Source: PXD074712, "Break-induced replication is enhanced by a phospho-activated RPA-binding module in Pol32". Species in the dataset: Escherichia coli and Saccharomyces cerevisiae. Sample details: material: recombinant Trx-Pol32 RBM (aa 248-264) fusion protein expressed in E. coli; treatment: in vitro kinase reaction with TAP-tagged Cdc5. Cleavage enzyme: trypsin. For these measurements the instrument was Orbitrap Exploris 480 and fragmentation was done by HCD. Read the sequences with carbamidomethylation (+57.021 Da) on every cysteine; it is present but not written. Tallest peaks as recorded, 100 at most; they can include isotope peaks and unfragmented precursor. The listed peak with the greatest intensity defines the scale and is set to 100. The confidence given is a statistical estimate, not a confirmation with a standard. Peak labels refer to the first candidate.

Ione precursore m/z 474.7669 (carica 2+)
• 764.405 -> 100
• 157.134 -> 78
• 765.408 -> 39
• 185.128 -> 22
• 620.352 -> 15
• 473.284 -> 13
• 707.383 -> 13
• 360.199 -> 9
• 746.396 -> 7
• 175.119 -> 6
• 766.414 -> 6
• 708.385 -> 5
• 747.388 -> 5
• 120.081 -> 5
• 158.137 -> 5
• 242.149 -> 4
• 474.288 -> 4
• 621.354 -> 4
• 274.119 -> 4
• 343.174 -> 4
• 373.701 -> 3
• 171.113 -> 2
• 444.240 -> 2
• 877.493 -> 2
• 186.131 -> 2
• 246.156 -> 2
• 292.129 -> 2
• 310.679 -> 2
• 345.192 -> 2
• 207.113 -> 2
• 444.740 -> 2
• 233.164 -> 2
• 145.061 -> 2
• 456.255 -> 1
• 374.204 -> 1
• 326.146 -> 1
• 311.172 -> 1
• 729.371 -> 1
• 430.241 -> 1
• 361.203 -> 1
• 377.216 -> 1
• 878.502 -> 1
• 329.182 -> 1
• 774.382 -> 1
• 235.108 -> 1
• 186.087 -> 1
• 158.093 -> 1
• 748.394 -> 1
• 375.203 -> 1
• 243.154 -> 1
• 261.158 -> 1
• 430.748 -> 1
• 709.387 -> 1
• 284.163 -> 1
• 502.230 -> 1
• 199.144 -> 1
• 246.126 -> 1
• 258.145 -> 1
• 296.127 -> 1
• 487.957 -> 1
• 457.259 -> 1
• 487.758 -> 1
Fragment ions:
- y1+, 175.119
- y2+, 246.156
- y3+, 360.199
- y5+, 620.352
- y5++, 310.679
- y6+, 707.383
- y7+, 764.405
- y8+, 877.493
- b2+, 185.128
- b3+, 242.149
- b4+, 329.182
- y1-NH3+, 158.093
- y3-NH3+, 343.174
- y4-NH3+, 456.255
- y6-H2O++, 345.192
- y7-H2O+, 746.396
- y7-H2O++, 373.701
- y8-H2O++, 430.241
- b4-H2O+, 311.172
- a2+, 157.134
- int. GS, 145.061
- int. LG, 171.113
- int. NA, 186.087
- int. SF-CO, 207.113
- int. FI-CO, 233.164
- int. SF, 235.108
- int. LGS, 258.145
- int. FI, 261.158
- int. GSF-H2O, 274.119
- int. GSF, 292.129
- int. FIN, 375.203
- Imm-F, 120.081
- a2+ M+1, 158.137
- b2+ M+1, 186.131
- b3+ M+1, 243.154
- y3+ M+1, 361.203
- y7-H2O++ M+1, 374.204
- y4-NH3+ M+1, 457.259
- y5+ M+1, 621.354
- y6+ M+1, 708.385
- y6+ M+2, 709.387
- y7+ M+1, 765.408
- y7+ M+2, 766.414
- y8+ M+1, 878.502
Sequence: ALGSFINAR - 99%
Mods: none; Elemental formula: C42H69N13O12; Calculated monoisotopic mass: 947.5189 Da; Share of listed intensity explained: 91%; Backbone bonds with an ion: 7 of 8; Organism: Escherichia coli; Specificity: one end was not made by the enzyme; Residues the ladder does not order: F5-I6